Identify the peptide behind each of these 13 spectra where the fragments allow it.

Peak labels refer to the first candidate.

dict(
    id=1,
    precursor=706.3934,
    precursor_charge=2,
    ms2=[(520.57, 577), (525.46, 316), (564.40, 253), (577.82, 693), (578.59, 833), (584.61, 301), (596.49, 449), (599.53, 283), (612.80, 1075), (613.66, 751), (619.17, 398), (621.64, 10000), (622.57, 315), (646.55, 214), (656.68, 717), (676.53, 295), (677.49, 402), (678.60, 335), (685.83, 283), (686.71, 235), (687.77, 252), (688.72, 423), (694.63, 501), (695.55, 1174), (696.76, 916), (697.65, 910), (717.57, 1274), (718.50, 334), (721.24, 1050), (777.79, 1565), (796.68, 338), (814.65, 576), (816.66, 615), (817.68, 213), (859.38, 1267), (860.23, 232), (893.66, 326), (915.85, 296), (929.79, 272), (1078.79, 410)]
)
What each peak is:
- 621.64: y(12)++
- 717.57: y(7)
- 695.55: b(7)
- 578.59: b(6)-H2O
- 816.66: y(8)
- 596.49: b(6)
- 677.49: b(7)-H2O
- 718.50: y(7) 13C
- 929.79: y(9)
- 817.68: y(8) 13C
Peptide call: AVPSQLVPVSDATK (confidence 90%)
Chemical formula: C62H106N16O21 | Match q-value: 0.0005 | Neutral mass: 1410.772 Da

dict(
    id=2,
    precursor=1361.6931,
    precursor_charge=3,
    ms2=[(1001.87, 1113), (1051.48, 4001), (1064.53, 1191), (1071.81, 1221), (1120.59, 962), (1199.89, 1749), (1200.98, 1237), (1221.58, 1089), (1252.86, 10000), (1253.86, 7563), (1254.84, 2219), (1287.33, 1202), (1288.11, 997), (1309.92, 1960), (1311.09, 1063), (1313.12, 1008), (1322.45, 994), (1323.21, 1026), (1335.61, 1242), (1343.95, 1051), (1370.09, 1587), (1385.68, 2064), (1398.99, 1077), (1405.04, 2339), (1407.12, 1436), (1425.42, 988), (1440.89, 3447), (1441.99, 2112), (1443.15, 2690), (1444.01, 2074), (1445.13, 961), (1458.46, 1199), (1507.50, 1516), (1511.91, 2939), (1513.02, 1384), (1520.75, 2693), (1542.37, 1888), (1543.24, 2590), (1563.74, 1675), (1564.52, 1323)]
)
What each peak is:
- 1252.86: y(11)
- 1253.86: y(11) 13C
- 1440.89: y(13)
- 1511.91: y(14)
- 1443.15: y(28)++
- 1441.99: y(13) 13C
- 1199.89: b(12)
- 1370.09: b(14)
- 1513.02: y(14) 13C
- 1200.98: b(12) 13C
- 1071.81: b(11)
- 1221.58: y(23)++ or b(25)-H2O++
- 1398.99: a(15)
- 1322.45: b(27)++
- 1120.59: b(23)++
Peptide call: ISASSLEQAIAQGIGDTGLDVVLYGLASTPAMFNSTVTER (confidence 60%)
Neutral mass: 4082.057 Da

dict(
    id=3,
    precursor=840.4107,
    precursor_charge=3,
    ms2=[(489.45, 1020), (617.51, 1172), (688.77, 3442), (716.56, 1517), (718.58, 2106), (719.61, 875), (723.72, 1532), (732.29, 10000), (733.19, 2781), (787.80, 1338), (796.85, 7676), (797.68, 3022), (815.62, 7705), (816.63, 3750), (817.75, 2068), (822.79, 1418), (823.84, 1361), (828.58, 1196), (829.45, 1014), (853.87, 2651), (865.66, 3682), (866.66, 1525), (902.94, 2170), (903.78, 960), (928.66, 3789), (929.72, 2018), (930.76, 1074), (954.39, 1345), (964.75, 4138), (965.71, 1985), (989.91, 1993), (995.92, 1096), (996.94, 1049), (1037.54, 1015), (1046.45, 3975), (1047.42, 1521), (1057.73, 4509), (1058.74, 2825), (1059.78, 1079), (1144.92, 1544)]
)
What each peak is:
- 732.29: y(13)++
- 815.62: b(8)
- 796.85: y(14)++
- 1057.73: b(10)
- 964.75: y(8)
- 1046.45: y(19)++
- 928.66: b(9)
- 816.63: b(8) 13C
- 865.66: y(7)
- 688.77: y(12)++
- 1058.74: b(10) 13C
- 902.94: y(16)++
- 718.58: y(6)
- 929.72: b(9) 13C
- 965.71: y(8) 13C
- 866.66: y(7) 13C
- 716.56: b(7)
- 617.51: y(5)
- 995.92: y(18)++
- 489.45: y(4)
- 719.61: y(6) 13C
Peptide call: DVDVTDAVIESPNSIVFTQAENR (confidence 99%)
Chemical formula: C107H171N29O41 | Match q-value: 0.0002 | Neutral mass: 2518.210 Da

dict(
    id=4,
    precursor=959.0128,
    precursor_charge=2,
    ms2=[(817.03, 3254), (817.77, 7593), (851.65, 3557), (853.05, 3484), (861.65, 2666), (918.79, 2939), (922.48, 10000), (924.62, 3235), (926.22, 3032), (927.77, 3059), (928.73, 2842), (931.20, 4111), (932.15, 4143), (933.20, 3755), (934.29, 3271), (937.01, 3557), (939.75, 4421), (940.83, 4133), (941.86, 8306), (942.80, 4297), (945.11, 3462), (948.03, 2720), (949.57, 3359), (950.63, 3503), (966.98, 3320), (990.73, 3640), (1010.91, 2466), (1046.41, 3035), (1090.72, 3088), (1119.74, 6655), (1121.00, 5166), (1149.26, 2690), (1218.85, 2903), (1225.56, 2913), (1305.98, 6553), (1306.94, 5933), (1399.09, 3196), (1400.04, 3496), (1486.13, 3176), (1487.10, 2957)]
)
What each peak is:
- 817.77: y(15)++
- 1119.74: y(10)
- 1305.98: y(12)
- 1306.94: y(12) 13C
- 990.73: y(9)
- 1400.04: b(13) 13C
- 853.05: y(16)++
- 1399.09: b(13)
- 1486.13: b(14)
- 927.77: b(9)
- 1487.10: b(14) 13C
- 1218.85: y(11)
- 861.65: y(8)
Peptide call: VIASQLSVEEDKVSPTSK (confidence 99%)
Chemical formula: C82H141N21O31 | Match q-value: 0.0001 | Neutral mass: 1916.011 Da

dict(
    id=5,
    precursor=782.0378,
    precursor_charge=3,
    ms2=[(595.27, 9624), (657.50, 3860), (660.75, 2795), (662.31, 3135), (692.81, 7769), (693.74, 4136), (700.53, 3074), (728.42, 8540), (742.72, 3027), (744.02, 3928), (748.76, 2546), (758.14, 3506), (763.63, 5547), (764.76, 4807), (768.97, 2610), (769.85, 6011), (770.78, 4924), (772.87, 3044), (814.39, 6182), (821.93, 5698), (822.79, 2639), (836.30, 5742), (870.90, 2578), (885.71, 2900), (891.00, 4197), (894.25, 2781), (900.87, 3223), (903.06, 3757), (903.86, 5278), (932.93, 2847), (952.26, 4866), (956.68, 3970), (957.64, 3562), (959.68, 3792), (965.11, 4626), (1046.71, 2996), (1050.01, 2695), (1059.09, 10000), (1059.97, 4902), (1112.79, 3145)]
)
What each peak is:
- 728.42: y(6)
- 763.63: b(6)
- 956.68: y(8)
- 657.50: y(5)
- 959.68: b(8)
- 1112.79: y(10)
- 1046.71: b(9)
Peptide call: DRTFENPVSWGVDLASEHER (confidence 90%)
Chemical formula: C101H150N30O35 | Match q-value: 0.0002 | Neutral mass: 2343.092 Da

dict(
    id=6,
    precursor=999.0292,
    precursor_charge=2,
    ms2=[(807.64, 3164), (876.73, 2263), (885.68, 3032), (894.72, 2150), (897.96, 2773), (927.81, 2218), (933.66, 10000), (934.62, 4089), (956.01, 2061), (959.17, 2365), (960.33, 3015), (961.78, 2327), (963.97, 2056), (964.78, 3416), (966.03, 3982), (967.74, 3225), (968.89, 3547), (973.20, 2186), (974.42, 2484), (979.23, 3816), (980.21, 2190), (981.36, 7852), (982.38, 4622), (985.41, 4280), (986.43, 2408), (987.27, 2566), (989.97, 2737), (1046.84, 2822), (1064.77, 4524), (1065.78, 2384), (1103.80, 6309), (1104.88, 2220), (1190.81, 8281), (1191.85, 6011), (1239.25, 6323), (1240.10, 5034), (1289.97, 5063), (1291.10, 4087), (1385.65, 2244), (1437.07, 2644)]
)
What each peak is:
- 933.66: y(11)
- 1190.81: y(14)
- 1103.80: y(13)
- 1191.85: y(14) 13C
- 1289.97: y(15)
- 1064.77: b(10)
- 934.62: y(11) 13C
- 1291.10: y(15) 13C
- 807.64: b(7)
- 1046.84: y(12)
- 1437.07: y(16)
- 1065.78: b(10) 13C
- 961.78: y(20)-H2O++
- 876.73: y(10) or b(8)-H2O
- 1104.88: y(13) 13C
- 894.72: b(8)
Peptide call: GKIDFFVSGIGTGGTVTGAGR (confidence 90%)
Chemical formula: C88H141N25O28 | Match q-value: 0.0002 | Neutral mass: 1996.044 Da

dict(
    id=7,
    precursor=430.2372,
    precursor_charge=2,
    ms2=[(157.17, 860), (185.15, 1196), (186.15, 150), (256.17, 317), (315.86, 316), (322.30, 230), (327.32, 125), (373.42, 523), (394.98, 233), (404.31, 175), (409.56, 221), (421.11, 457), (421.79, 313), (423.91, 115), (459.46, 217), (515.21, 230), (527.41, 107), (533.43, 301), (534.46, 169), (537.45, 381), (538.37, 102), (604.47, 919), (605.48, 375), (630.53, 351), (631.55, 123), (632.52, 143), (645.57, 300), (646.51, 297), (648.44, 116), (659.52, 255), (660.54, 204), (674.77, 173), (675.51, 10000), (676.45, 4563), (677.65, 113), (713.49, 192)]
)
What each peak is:
- 675.51: y(6)
- 676.45: y(6) 13C
- 185.15: b(2)
- 604.47: y(5)
- 157.17: a(2)
- 605.48: y(5) 13C
- 256.17: b(3)
- 533.43: y(4)
- 394.98: y(7)++
Peptide call: AIAAEAWK (confidence 99%)
Chemical formula: C40H62N10O11 | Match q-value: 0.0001 | Neutral mass: 858.460 Da

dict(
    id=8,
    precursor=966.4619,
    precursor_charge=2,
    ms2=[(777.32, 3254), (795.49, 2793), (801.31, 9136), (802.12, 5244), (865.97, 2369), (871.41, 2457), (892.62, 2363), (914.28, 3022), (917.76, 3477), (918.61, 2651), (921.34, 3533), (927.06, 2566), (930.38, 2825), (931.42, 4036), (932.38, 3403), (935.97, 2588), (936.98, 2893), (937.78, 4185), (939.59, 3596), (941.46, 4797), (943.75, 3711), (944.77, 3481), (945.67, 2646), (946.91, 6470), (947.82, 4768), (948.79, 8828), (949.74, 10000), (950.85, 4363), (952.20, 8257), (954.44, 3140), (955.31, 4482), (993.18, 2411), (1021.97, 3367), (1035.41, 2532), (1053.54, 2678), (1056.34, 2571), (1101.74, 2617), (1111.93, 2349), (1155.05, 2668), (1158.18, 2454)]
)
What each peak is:
- 1053.54: y(9)
- 1035.41: y(9)-H2O
Peptide call: IKVDNPIVEMDGDEMAR (confidence 60%)
Neutral mass: 1930.909 Da

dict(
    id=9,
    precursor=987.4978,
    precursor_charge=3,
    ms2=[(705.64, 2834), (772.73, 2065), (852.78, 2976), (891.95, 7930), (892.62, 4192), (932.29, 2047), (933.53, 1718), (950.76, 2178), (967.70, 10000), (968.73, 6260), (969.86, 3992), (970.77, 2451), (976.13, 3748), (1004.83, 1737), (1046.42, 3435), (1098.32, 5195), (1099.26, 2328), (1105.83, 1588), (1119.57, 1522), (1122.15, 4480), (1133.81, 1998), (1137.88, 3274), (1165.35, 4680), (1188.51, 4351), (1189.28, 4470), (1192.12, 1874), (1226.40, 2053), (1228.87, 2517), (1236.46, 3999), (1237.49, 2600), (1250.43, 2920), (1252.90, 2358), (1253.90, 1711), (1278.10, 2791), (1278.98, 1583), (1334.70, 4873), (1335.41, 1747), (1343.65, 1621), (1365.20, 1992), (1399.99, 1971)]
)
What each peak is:
- 967.70: y(8)
- 968.73: y(8) 13C
- 1236.46: y(22)++ or b(23)++
- 1046.42: b(20)-H2O++
- 1137.88: y(10)
- 852.78: y(7)
- 705.64: y(6)
- 1278.10: b(24)-H2O++ or y(23)-H2O++
- 1228.87: b(12)-H2O
- 1252.90: y(11)
- 950.76: y(8)-NH3
- 772.73: b(15)-H2O++ or b(8)-H2O
- 932.29: b(18)-H2O++
- 1133.81: b(11)
- 1399.99: y(12)
- 1004.83: b(10)
- 1253.90: y(11) 13C
- 1343.65: b(25)++
- 1105.83: a(11)
Peptide call: TLSSTAQTTIEIDSLFDGIDFNTTITR (confidence 90%)
Chemical formula: C128H206N32O48 | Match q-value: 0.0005 | Neutral mass: 2959.472 Da

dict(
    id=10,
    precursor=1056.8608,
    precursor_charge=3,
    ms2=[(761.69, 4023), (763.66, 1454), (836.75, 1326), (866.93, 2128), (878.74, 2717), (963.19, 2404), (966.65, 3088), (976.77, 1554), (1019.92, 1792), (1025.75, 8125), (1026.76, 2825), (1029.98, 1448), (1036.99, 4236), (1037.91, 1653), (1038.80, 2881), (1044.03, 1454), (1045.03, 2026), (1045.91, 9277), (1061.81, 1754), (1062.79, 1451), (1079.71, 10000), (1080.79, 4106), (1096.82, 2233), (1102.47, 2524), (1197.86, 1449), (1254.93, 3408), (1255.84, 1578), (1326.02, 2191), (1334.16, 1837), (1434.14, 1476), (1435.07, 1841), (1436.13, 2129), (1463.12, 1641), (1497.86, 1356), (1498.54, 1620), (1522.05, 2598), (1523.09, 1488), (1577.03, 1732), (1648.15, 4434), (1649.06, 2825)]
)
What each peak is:
- 1079.71: b(9)
- 1045.91: y(20)++
- 1025.75: y(8)
- 1648.15: b(15)
- 1036.99: b(20)++ or y(20)-H2O++
- 1080.79: b(9) 13C
- 761.69: y(14)++
- 1254.93: y(11)
- 966.65: b(8)
- 1026.76: y(8) 13C
- 1649.06: b(15) 13C
- 878.74: y(7)
- 1522.05: y(14)
- 1102.47: y(21)++
- 1096.82: y(9)
- 1326.02: y(12)
- 1061.81: b(9)-H2O
- 1577.03: b(14)
- 1255.84: y(11) 13C
- 1523.09: y(14) 13C
- 763.66: y(6)
- 1062.79: b(9)-H2O 13C
- 1197.86: y(10)
- 1497.86: b(28)++
Peptide call: YTPVDDFQIPTGELAPVAGTAFDFLQEAR (confidence 90%)
Chemical formula: C145H214N34O46 | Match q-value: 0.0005 | Neutral mass: 3167.561 Da

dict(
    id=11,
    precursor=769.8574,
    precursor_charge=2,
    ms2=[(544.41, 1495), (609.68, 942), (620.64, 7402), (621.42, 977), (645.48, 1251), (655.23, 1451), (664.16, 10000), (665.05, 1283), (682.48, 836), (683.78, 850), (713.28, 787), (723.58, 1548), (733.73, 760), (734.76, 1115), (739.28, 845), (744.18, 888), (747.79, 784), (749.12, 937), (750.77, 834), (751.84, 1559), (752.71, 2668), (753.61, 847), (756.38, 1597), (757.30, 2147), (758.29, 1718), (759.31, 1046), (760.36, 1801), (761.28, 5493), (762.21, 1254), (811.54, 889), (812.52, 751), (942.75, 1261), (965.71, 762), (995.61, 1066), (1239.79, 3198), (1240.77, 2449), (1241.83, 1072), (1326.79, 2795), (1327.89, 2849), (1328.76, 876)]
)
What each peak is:
- 664.16: y(11)++
- 620.64: y(10)++
- 761.28: p-H2O++
- 1239.79: y(10)
- 1327.89: y(11) 13C
- 1326.79: y(11)
- 1240.77: y(10) 13C
- 942.75: y(7)
- 995.61: y(8)-H2O
- 811.54: y(6)
- 682.48: y(5)
- 713.28: y(12)++
Peptide call: IVSPEAMEDYEQK (confidence 99%)
Chemical formula: C66H103N15O25S | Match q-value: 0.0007 | Neutral mass: 1537.700 Da

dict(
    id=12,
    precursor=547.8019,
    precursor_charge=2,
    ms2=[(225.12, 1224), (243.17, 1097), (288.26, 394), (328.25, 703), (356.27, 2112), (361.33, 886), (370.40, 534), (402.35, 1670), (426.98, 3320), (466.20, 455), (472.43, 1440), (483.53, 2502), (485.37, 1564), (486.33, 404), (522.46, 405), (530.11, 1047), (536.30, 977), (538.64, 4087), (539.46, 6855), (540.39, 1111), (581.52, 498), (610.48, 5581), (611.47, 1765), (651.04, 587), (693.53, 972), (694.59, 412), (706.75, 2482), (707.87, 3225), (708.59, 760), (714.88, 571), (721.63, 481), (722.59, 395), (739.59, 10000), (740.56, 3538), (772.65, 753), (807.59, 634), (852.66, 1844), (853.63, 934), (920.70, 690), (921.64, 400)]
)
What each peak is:
- 739.59: y(6)
- 539.46: y(4)
- 610.48: y(5)
- 538.64: p-H2O++
- 740.56: y(6) 13C
- 426.98: y(7)++
- 483.53: y(8)++
- 356.27: b(3)
- 852.66: y(7)
- 611.47: y(5) 13C
- 402.35: y(3)
- 485.37: b(4)
- 225.12: b(2)-H2O
- 540.39: y(4) 13C
- 243.17: b(2)
- 693.53: b(6)
- 853.63: y(7) 13C
- 361.33: y(6)-H2O++
- 328.25: a(3)
- 920.70: b(8)
- 807.59: b(7)
- 370.40: y(6)++
- 721.63: y(6)-H2O
- 694.59: b(6) 13C
- 522.46: y(4)-NH3
- 486.33: b(4) 13C
- 921.64: b(8) 13C
- 288.26: y(2)
Peptide call: (ac)-SLIEAHNLR (confidence 99%)
Chemical formula: C47H79N15O15 | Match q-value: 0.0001 | Neutral mass: 1093.589 Da

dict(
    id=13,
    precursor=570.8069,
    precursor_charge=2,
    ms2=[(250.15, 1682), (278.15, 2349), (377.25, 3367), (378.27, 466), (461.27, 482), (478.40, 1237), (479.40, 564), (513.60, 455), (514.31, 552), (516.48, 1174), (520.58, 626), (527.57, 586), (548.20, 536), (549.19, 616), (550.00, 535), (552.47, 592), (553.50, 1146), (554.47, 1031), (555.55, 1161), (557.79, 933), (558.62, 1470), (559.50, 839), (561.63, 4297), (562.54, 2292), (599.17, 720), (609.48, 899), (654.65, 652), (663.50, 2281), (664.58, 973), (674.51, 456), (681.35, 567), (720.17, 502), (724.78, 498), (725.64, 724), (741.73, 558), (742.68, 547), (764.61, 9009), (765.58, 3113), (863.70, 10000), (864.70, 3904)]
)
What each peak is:
- 863.70: y(7)
- 764.61: y(6)
- 561.63: p-H2O++
- 864.70: y(7) 13C
- 377.25: b(3)
- 765.58: y(6) 13C
- 278.15: b(2)
- 663.50: y(5)
- 250.15: a(2) or y(4)-H2O++
- 478.40: b(4)
- 516.48: y(4)
- 664.58: y(5) 13C
- 461.27: b(4)-NH3
- 378.27: b(3) 13C
Peptide call: NYVTFDILR (confidence 99%)
Chemical formula: C53H81N13O15 | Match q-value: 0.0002 | Neutral mass: 1139.599 Da

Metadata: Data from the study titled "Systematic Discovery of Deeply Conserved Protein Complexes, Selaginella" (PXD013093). Sampled organism(s): Selaginella moellendorffii. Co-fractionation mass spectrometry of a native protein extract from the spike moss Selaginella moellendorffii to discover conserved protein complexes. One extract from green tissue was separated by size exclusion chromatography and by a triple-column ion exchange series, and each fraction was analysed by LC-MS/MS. The protein sample was treated with trypsin for digestion. Instrument | Orbitrap Fusion Lumos. Fragments were measured at unit resolution, so match them within 0.5 m/z.